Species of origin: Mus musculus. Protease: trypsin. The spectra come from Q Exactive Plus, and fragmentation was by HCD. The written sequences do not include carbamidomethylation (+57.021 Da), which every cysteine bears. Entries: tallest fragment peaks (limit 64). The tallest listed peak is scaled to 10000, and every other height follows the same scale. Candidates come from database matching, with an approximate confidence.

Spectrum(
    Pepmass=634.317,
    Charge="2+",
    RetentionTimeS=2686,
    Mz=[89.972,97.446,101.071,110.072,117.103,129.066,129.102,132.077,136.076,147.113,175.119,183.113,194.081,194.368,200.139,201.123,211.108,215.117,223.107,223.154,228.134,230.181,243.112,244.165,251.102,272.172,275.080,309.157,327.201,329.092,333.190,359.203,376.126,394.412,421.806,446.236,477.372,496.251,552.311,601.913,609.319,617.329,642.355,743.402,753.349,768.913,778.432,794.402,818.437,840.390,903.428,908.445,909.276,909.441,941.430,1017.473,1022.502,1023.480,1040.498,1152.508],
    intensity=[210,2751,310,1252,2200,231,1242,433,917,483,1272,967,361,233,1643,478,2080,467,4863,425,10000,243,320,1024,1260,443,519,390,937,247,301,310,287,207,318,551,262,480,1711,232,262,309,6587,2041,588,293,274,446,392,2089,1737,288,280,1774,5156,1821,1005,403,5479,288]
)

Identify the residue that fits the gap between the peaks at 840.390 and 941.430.
Here the gap is 101.040, a match for threonine (T) with its residue mass of 101.048.

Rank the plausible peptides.
1. VQVTSQEYSAR: 99%

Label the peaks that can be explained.
y1+ = 175.119, y3+ = 333.190, y4+ = 496.251, y6+ = 753.349, y7+ = 840.390, y8+ = 941.430, y9+ = 1040.498, b2+ = 228.134, b3+ = 327.201, y9-H2O+ = 1022.502, y9-NH3+ = 1023.480, b2-NH3+ = 211.108, a2+ = 200.139, int. VT-H2O = 183.113, int. VT = 201.123, immonium Q = 101.071, immonium Y = 136.076
Apparently also in the isolation window: SYNCTPVSSPR/2 at m/z 634.29, with b2+ = 251.102, y2+ = 272.172, y3+ = 359.203, y4+ = 446.236, y6+ = 642.355, y7+ = 743.402, y8+ = 903.428, y9+ = 1017.473